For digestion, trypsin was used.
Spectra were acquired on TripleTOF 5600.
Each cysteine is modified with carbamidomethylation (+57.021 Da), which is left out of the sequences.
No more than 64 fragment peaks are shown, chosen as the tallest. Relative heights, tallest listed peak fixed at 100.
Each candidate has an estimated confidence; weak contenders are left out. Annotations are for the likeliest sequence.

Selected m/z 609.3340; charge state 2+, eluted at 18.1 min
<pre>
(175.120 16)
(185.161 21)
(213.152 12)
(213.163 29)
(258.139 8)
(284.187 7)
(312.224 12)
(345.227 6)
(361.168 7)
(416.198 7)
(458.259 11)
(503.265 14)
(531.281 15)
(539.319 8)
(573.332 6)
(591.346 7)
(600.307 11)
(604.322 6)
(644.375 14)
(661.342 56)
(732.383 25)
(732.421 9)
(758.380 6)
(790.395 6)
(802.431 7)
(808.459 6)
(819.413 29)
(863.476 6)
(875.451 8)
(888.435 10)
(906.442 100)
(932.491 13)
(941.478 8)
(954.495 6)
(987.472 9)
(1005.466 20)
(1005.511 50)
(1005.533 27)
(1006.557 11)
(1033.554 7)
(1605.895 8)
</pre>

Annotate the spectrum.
{"175.120": "y1", "604.322": "y5", "661.342": "y6", "732.383": "y7", "819.413": "y8", "906.442": "y9", "1005.511": "y10", "213.163": "b2", "312.224": "b3", "888.435": "y9-H2O", "539.319": "b6-H2O", "954.495": "b10-H2O"}

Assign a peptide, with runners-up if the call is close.
VLVSSAGTAWAR, 0.99

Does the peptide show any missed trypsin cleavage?
Count: 0.